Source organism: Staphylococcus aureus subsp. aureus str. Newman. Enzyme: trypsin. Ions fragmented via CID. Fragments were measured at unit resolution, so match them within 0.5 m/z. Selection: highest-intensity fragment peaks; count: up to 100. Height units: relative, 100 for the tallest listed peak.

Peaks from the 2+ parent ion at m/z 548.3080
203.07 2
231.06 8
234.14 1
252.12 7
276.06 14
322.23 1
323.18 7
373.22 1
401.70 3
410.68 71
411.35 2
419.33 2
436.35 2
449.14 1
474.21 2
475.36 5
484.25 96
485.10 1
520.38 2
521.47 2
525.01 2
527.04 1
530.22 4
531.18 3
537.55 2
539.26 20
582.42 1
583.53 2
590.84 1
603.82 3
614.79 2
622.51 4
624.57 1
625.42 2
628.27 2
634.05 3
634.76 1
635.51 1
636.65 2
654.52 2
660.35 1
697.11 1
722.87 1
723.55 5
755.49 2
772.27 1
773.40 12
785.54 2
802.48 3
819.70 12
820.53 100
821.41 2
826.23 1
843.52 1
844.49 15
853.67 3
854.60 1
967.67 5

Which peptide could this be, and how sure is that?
{"GAFPTWLAPK(+8)": "99%"}

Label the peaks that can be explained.
y7 = 820.53 | y8^2 = 484.25 | y7^2 = 410.68 | prec-H2O^2 = 539.26 | b8 = 844.49 | b3 = 276.06 | b7 = 773.40 | y2 = 252.12 | y3 = 323.18 | y8 = 967.67 | y6 = 723.55 | y8-H2O^2 = 475.36 | y5 = 622.51 | y7-H2O = 802.48 | y4 = 436.35 | y7 13C = 821.41

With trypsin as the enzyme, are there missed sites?
There are none.

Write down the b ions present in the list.
b3, b7 and b8.

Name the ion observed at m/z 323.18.
m/z 323.18, ion y3, the last 3 residues (APK), charge 1+.